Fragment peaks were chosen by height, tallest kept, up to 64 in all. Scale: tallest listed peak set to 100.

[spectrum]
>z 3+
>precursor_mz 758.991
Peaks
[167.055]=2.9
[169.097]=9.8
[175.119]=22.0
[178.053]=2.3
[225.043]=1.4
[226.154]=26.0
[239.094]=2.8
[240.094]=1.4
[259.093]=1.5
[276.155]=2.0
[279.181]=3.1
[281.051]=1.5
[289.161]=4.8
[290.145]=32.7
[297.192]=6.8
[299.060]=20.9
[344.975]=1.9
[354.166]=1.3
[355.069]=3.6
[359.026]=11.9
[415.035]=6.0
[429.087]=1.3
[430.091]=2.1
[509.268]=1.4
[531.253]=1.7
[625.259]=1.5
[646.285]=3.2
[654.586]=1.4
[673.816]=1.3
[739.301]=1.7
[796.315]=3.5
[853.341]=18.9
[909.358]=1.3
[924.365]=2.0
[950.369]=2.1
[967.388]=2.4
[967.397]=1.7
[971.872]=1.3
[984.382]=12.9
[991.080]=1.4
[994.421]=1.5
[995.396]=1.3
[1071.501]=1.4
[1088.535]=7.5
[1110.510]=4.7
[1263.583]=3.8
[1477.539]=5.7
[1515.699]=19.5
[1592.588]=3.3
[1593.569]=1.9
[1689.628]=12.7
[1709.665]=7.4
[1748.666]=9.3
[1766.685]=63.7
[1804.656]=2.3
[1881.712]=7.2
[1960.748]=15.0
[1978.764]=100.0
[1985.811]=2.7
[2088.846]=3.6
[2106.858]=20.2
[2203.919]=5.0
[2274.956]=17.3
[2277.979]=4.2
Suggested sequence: unidentified
Neutral mass: 2273.951 Da

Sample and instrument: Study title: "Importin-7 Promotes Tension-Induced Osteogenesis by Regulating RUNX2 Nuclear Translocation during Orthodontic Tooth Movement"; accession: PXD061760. The sample comes from Rattus norvegicus. The sample: material: bone marrow mesenchymal stem cells (lysate); pull-down: IgG control; extract: immunoprecipitate. Proteolysis was carried out with trypsin. Measured on Q Exactive. Where isotope peaks gave a fragment's charge, it was converted to its singly charged m/z.